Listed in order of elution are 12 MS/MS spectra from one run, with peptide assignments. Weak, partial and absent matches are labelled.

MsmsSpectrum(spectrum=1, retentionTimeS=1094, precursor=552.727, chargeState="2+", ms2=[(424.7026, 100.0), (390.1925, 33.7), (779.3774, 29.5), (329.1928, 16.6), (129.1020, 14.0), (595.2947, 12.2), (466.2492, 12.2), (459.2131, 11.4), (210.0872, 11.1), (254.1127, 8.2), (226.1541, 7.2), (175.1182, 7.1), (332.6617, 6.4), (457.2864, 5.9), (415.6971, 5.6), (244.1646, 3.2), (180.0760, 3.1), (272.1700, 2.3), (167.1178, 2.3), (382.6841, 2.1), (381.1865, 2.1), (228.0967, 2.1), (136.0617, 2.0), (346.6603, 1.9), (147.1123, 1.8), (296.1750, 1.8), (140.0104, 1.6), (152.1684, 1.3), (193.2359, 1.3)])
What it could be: {"ASS[Phospho]PSEHGPR": "near certain, 98%"}
Protein: Three-prime repair exonuclease 1 (TREX1, Q9NSU2) | Species: Homo sapiens
Annotation: 175.12 y1, 272.17 y2, 329.19 y3, 466.25 y4, 595.29 y5, 779.38 y7, 390.19 y7^2, 332.66 y6-H2O^2, 381.19 y7-H2O^2, 424.70 y8-H3PO4^2, 228.10 b3-H3PO4

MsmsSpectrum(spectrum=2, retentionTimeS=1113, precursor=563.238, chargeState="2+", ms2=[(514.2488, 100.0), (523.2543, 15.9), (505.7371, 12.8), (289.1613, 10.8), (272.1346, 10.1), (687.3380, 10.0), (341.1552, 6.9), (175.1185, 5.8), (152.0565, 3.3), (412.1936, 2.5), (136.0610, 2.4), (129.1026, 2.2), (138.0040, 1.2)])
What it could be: {"RDS[Phospho]APTENR": "near certain, 99%"}
Protein: Rho guanine nucleotide exchange factor 18 (ARHGEF18, Q6ZSZ5) | Species: Homo sapiens
Annotation: 175.12 y1, 289.16 y2, 687.34 y6, 272.13 b2, 341.16 b3-H3PO4, 412.19 b4-H3PO4, 514.25 parent-H3PO4^2

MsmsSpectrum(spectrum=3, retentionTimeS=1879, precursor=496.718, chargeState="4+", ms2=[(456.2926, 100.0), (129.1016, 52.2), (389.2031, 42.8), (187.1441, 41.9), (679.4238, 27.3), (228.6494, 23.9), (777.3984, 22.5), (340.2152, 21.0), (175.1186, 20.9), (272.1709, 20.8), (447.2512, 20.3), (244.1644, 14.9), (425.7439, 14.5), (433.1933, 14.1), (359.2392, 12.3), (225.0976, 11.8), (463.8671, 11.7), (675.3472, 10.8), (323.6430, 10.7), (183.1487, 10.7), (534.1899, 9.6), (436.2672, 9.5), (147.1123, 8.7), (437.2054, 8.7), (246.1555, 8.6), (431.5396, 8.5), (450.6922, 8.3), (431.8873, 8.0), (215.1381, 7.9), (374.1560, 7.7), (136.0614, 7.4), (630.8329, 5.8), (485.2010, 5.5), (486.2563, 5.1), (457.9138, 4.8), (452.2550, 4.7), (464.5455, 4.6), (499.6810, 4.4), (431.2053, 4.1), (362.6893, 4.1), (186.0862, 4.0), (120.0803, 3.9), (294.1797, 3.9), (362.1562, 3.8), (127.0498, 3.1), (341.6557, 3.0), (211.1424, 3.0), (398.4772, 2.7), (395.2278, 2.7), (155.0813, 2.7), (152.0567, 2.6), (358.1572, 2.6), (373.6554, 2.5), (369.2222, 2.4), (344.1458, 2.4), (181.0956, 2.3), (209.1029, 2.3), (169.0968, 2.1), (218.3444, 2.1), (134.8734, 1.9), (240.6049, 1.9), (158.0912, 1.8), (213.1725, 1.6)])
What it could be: {"SHHAPM[Oxidation]S[Phospho]PGSSGGGGQPLAR": "very likely, 90%"}
Protein: AT-rich interactive domain-containing protein 1A (ARID1A, O14497) | Species: Homo sapiens
Annotation: 175.12 y1, 246.16 y2, 359.24 y3, 456.29 y4, 228.65 y4^2, 225.10 b2, 362.16 b3, 433.19 b4, 499.68 b9^2, 158.09 y1-NH3, 344.15 b3-H2O, 373.66 b7-H3PO4^2, 450.69 b9-H3PO4^2, 534.19 b10-H2O^2

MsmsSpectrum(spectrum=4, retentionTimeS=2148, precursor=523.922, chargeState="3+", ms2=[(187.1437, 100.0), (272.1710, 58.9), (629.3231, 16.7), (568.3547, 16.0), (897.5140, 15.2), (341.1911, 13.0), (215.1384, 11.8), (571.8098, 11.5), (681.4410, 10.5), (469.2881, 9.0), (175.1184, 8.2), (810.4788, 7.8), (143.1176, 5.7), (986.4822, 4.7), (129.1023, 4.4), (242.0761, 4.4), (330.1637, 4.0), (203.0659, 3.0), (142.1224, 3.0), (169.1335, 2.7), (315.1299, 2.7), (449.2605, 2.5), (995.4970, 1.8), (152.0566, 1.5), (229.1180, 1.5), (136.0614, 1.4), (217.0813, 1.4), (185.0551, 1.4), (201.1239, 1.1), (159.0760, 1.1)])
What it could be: {"TLDSGTSEIVKS[Phospho]PR": "near certain, 99%"}
Protein: ESF1 homolog (ESF1, Q9H501) | Species: Homo sapiens
Annotation: 175.12 y1, 272.17 y2, 995.50 y8, 215.14 b2, 330.16 b3, 341.19 y3-H3PO4, 469.29 y4-H3PO4, 568.35 y5-H3PO4, 681.44 y6-H3PO4, 810.48 y7-H3PO4, 897.51 y8-H3PO4, 449.26 y8-H3PO4^2, 571.81 y11-H3PO4^2, 629.32 y12-H3PO4^2, 187.14 a2, 159.08 GT internal, 185.06 DS-H2O internal, 201.12 LD-CO internal, 203.07 DS internal, 217.08 SE internal, 229.12 LD internal

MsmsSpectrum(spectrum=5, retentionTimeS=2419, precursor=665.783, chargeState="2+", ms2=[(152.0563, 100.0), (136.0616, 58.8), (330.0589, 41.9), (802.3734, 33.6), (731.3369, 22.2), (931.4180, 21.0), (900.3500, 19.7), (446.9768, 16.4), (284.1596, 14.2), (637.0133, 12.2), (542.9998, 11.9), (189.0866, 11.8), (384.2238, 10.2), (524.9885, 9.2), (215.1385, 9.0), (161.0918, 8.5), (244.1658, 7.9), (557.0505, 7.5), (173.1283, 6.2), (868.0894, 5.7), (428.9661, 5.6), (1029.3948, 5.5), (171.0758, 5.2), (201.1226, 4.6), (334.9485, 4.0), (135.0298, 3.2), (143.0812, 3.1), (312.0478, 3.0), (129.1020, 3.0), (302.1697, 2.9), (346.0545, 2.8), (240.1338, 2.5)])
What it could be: {"TSLEASMEAS[Phospho]PK": "near certain, 98%"}
Protein: MAP7 domain-containing protein 3 (MAP7D3, Q8IWC1) | Species: Homo sapiens
Annotation: 244.17 y2, 900.35 y8, 1029.39 y9, 189.09 b2, 302.17 b3, 129.10 y1-H2O, 384.22 y4-H3PO4, 731.34 y7-H3PO4, 802.37 y8-H3PO4, 931.42 y9-H3PO4, 171.08 b2-H2O, 284.16 b3-H2O, 161.09 a2

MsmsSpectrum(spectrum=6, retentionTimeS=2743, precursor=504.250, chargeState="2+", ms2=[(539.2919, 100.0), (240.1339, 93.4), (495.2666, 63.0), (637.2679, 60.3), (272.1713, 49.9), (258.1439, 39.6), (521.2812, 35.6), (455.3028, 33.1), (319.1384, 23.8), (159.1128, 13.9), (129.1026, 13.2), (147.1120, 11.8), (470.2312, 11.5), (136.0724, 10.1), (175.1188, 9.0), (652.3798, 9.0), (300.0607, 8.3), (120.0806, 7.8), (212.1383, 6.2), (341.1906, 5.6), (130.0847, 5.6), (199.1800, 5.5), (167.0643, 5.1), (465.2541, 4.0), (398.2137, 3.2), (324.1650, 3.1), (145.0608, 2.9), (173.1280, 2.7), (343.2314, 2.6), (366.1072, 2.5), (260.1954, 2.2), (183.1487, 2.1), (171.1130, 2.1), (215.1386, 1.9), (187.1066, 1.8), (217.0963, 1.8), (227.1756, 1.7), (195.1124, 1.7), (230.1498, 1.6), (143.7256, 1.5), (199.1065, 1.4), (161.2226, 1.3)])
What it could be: {"GSLLPTS[Phospho]PR": "very likely, 95%"}
Annotation: 175.12 y1, 272.17 y2, 637.27 y5, 319.14 y5^2, 145.06 b2, 258.14 b3, 341.19 y3-H3PO4, 539.29 y5-H3PO4, 652.38 y6-H3PO4, 240.13 b3-H2O, 230.15 a3, 171.11 PT-CO internal, 199.11 PT internal, 199.18 LL-CO internal, 227.18 LL internal, 366.11 PTS[Phospho] internal

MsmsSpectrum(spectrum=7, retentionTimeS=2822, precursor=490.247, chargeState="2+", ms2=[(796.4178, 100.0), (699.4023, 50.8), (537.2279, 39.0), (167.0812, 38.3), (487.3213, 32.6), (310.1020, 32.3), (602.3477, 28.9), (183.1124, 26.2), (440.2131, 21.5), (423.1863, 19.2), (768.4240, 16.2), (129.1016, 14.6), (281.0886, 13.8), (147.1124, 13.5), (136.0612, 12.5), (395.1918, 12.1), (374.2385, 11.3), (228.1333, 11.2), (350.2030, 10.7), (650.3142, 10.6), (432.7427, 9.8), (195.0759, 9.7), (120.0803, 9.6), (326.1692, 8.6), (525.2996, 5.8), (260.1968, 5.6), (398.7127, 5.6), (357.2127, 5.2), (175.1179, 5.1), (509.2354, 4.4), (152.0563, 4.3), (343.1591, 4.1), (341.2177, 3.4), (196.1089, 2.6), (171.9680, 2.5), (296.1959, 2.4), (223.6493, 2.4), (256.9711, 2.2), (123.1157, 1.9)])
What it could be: {"IS[Phospho]PDLNIK": "near certain, 99%"}
Protein: Cell division cycle-associated protein 2 (CDCA2, Q69YH5) | Species: Homo sapiens
Annotation: 147.11 y1, 260.20 y2, 374.24 y3, 487.32 y4, 602.35 y5, 699.40 y6, 350.20 y6^2, 281.09 b2, 129.10 y1-H2O, 357.21 y3-NH3, 768.42 y7-H3PO4, 183.11 b2-H3PO4, 395.19 b4-H3PO4, 326.17 PDL internal, 341.22 LNI internal, 343.16 DLN internal, 440.21 PDLN internal

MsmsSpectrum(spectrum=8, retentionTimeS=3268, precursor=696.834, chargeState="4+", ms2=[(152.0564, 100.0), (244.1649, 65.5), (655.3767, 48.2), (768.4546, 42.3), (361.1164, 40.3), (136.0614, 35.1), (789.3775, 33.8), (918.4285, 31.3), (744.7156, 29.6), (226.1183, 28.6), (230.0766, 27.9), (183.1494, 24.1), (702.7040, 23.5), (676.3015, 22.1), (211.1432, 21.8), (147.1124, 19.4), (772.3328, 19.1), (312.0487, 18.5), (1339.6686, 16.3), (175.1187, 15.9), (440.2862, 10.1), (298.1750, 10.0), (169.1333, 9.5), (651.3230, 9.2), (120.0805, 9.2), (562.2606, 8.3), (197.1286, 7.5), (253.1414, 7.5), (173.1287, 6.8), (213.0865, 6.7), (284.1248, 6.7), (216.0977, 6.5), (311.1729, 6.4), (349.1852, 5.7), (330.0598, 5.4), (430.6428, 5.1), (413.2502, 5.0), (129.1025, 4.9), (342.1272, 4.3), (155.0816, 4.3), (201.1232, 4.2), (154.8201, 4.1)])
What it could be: {"GSVPLSSS[Phospho]PPATHFPDETEITNPVPK": "long shot, 30%", "GSVPLS[Phospho]SSPPATHFPDETEITNPVPK": "long shot, 10%", "GSVPLSS[Phospho]SPPATHFPDETEITNPVPK": "long shot, 10%", "GS[Phospho]VPLSSSPPATHFPDETEITNPVPK": "long shot, 5%"}
Annotation, taking the likeliest candidate: 147.11 y1, 244.16 y2, 440.29 y4, 655.38 y6, 768.45 y7, 1339.67 y12, 129.10 y1-H2O, 226.12 b3-H2O, 298.18 PLS internal, 311.17 NPV internal, 342.13 PDE internal, 651.32 PPATHF internal, 120.08 immonium F

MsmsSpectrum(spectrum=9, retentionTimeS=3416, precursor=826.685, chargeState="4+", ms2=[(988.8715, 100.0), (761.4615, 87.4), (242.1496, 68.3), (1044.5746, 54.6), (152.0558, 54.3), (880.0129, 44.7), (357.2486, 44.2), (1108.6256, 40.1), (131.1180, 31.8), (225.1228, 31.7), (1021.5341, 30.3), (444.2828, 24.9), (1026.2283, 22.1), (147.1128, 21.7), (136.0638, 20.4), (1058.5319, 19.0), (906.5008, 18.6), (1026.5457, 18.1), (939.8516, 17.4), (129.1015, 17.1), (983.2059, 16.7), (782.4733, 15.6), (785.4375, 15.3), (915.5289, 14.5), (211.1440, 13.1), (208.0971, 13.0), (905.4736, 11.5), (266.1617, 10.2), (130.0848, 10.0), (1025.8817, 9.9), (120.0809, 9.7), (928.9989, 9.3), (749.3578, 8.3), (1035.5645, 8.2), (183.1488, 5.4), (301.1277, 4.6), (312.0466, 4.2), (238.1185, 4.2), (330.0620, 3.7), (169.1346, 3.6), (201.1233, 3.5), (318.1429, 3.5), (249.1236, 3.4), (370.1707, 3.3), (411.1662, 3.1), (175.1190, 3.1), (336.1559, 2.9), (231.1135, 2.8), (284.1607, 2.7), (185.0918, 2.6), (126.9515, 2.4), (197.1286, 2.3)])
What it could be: {"IQFTSLYHKEEAPAS[Phospho]PLRPLYPQISPLK": "very likely, 90%"}
Protein: Forkhead box protein K1 (FOXK1, P85037) | Species: Homo sapiens
Annotation: 147.11 y1, 357.25 y3, 444.28 y4, 782.47 y7, 761.46 y13^2, 929.00 y16^2, 1021.53 y26^3, 242.15 b2, 749.36 b19^3, 129.10 y1-H2O, 130.08 y1-NH3, 880.01 y16-H3PO4^2, 915.53 y17-H3PO4^2, 1044.57 y19-H3PO4^2, 1108.63 y20-H3PO4^2, 225.12 b2-NH3, 183.15 PL-CO internal, 185.09 SP internal, 201.12 SL internal, 211.14 PL internal, 231.11 FT-H2O internal, 249.12 FT internal, 266.16 HK internal, 301.13 YH internal, 318.14 FTS-H2O internal, 336.16 FTS internal, 120.08 immonium F

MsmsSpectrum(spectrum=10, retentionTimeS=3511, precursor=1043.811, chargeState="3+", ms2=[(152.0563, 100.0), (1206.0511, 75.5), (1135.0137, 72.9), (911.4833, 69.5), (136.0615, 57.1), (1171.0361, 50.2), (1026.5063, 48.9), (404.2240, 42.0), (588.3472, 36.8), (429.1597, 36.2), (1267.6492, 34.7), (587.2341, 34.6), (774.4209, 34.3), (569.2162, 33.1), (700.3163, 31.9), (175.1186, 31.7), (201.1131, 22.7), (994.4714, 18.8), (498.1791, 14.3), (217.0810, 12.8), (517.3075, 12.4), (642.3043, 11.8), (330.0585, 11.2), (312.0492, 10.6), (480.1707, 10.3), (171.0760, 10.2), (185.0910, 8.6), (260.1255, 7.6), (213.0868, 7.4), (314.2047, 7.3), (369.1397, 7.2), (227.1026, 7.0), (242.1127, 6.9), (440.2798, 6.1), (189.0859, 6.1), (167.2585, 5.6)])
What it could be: {"ETDTSALAAGSSQEVT[Phospho]YAQLDHWALTQR": "long shot, 35%", "ETDTSALAAGS[Phospho]SQEVTYAQLDHWALTQR": "long shot, 25%", "ETDTSALAAGSS[Phospho]QEVTYAQLDHWALTQR": "long shot, 20%", "ETDTSALAAGSSQEVTY[Phospho]AQLDHWALTQR": "long shot, 10%"}
Protein: Leukocyte-associated immunoglobulin-like receptor 1 (LAIR1, Q6GTX8) | Species: Homo sapiens
Annotation, taking the likeliest candidate: 175.12 y1, 404.22 y3, 517.31 y4, 588.35 y5, 774.42 y6, 911.48 y7, 1026.51 y8, 1267.65 y10, 1171.04 y20^2, 213.09 b2-H2O, 429.16 b4-H2O, 587.23 b6-H2O, 700.32 b7-H2O, 171.08 TS-H2O internal, 189.09 TS internal, 217.08 TD internal, 242.11 TSA-H2O internal, 260.13 TSA internal

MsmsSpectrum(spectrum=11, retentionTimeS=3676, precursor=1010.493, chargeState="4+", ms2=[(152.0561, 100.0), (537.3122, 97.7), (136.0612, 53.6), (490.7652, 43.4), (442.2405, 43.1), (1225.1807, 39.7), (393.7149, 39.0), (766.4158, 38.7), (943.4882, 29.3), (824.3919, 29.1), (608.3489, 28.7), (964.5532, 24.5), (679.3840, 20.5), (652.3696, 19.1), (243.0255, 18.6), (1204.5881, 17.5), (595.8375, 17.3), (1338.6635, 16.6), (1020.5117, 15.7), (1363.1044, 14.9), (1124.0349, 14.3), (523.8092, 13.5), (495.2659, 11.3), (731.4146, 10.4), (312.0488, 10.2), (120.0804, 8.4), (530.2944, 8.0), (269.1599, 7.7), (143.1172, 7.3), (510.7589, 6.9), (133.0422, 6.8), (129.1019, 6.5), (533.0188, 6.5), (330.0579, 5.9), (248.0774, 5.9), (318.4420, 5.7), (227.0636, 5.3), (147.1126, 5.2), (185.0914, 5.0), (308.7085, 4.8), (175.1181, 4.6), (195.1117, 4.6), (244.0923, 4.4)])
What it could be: {"GSPPRPPPPPPLLGTVSS[Phospho]PSSS[Phospho]PTHLWTGEVSAAPPPAR": "long shot, 25%", "GSPPRPPPPPPLLGTVSS[Phospho]PSS[Phospho]SPTHLWTGEVSAAPPPAR": "long shot, 5%", "GSPPRPPPPPPLLGTVSSPSS[Phospho]S[Phospho]PTHLWTGEVSAAPPPAR": "long shot, 5%", "GSPPRPPPPPPLLGTVSSPS[Phospho]SS[Phospho]PTHLWTGEVSAAPPPAR": "long shot, 5%"}
Annotation, taking the likeliest candidate: 175.12 y1, 537.31 y5, 269.16 y5^2, 608.35 y6, 679.38 y7, 766.42 y8, 1338.66 y13, 495.27 b5, 393.71 b8^2, 442.24 b9^2, 490.77 b10^2, 595.84 b12^2, 652.37 b13^2, 731.41 b15^2, 530.29 b11-H2O^2, 185.09 SP internal, 195.11 PP internal

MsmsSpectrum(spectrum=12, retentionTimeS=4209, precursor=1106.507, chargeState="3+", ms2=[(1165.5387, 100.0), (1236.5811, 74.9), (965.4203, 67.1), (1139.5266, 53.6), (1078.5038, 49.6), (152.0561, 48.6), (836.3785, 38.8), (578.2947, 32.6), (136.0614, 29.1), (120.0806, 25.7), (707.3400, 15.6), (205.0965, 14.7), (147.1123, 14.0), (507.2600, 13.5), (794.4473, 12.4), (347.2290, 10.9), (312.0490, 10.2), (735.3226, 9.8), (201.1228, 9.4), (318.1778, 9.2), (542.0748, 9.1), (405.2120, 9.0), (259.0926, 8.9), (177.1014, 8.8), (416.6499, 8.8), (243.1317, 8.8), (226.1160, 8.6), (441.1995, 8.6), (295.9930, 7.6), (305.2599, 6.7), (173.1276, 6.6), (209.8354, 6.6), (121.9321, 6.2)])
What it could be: {"GFLSSGGS[Phospho]PLRPANASLEEMASLEEEAC[Carbamidomethyl]SLK": "likely, 65%", "GFLSS[Phospho]GGSPLRPANASLEEMASLEEEAC[Carbamidomethyl]SLK": "long shot, 10%", "GFLSSGGSPLRPANAS[Phospho]LEEMASLEEEAC[Carbamidomethyl]SLK": "long shot, 10%"}
Protein: 3'-5' RNA nuclease TATDN2 (TATDN2, Q93075) | Species: Homo sapiens
Annotation, taking the likeliest candidate: 147.11 y1, 347.23 y3, 507.26 y4, 578.29 y5, 707.34 y6, 836.38 y7, 965.42 y8, 1078.50 y9, 1165.54 y10, 205.10 b2, 318.18 b3, 405.21 b4, 1139.53 b11, 1236.58 b12, 177.10 a2, 173.13 LS-CO internal, 201.12 LS internal, 243.13 LE internal, 259.09 EE internal, 120.08 immonium F

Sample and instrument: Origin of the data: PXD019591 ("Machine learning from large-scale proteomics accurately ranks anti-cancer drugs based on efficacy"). organism=Homo sapiens. The sample: material: cancer cell line. Peptides were produced with trypsin as the protease. Instrument for these spectra: Q Exactive Plus.